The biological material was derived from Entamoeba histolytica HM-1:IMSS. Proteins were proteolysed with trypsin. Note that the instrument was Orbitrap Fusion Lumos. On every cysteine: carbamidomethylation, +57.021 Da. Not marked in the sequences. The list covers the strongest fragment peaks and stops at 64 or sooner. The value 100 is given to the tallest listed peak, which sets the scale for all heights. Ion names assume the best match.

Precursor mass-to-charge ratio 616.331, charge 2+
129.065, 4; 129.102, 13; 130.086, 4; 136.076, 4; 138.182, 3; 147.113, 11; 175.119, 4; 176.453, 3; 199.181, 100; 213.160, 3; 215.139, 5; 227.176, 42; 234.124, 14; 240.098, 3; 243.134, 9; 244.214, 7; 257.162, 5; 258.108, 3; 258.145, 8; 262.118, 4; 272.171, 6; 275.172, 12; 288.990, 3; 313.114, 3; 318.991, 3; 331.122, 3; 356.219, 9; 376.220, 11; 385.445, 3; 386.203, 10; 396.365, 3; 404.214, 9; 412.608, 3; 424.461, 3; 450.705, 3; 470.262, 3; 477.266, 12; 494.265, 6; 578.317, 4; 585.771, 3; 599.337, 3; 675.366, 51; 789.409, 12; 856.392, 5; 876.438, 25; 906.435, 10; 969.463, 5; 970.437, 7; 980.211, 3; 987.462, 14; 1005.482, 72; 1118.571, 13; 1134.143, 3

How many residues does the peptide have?
11 amino acid residues.

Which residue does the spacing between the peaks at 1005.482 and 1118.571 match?
Spacing 113.089 -> leucine or isoleucine (L/I), residue mass 113.084.

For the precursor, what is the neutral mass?
The value is 1230.647 Da, the product of (m/z − 1.00728) and 2.

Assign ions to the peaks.
129.102 = y1-H2O, 130.086 = y1-NH3, 147.113 = y1, 199.181 = a2, 215.139 = internal IE-CO, 227.176 = b2, 243.134 = internal IE, 257.162 = y2-H2O, 258.145 = y2-NH3, 275.172 = y2, 313.114 = internal ESN-H2O, 331.122 = internal ESN, 356.219 = b3, 376.220 = y3, 386.203 = y7-H2O 2+, 477.266 = y4, 578.317 = y5, 675.366 = y6, 789.409 = y7, 876.438 = y8, 987.462 = y9-H2O, 1005.482 = y9, 1118.571 = y10

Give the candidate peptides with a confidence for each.
- IIESNPTTTQK [99%]